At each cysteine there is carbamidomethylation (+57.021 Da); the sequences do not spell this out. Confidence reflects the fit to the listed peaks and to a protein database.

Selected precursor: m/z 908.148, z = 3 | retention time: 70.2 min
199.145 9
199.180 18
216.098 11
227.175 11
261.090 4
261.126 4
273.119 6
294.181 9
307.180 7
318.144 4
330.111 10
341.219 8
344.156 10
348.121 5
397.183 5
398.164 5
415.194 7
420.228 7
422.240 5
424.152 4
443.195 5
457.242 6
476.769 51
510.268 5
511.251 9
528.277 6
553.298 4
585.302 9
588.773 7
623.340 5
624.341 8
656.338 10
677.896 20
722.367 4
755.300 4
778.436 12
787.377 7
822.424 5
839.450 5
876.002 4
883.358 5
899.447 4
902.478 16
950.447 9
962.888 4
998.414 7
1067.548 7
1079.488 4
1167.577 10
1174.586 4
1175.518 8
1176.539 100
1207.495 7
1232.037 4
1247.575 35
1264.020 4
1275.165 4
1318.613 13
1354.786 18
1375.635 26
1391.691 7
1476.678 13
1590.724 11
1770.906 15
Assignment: RQSPLGNEGIDYLVLDIPEQGPRR (0.90)
Mods: none | Chemical formula: C118H192N36O38 | Calculated mass: 2721.4198 Da | Explained intensity: 22% | Protein match: Uncharacterized protein (Esi_0099_0098, D8LUC9) | Residues whose order the peaks leave open: R1-D11, Y12-L13, V14-D16, P18-E19, Q20-R24
Peak identities: y8^2 at 476.769 | precursor-NH3^3 at 902.478 | b16 at 1770.906 | y13^2 at 778.436 | b11 at 1167.577 | int PLGNE at 511.251 | y5^2 at 307.180 | y7^2 at 420.228 | y7-NH3 at 822.424 | y7 at 839.450 | y23-NH3^2 at 1275.165 | b13^2 at 722.367
Likely also present: LINTGAAPEYMAYQFK (2+), giving b2 at 227.175 | y2 at 294.181 | b3 at 341.219 | y3 at 422.240 | y4 at 585.302 | y5 at 656.338 | y6 at 787.377 | y7 at 950.447 | y8 at 1079.488 | y9 at 1176.539 | y10 at 1247.575 | y11 at 1318.613 | y12 at 1375.635 | y13 at 1476.678 | y14 at 1590.724

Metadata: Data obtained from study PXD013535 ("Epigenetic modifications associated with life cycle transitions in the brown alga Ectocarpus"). Sample source (organism): Ectocarpus siliculosus. Sample details: strain: Ec32; material: histones from isolated nuclei; extract: acid-extracted histones, SDS-PAGE gel band, protease digest. For digestion, trypsin was used. Fragmentation by HCD; spectra measured on Q Exactive HF-X.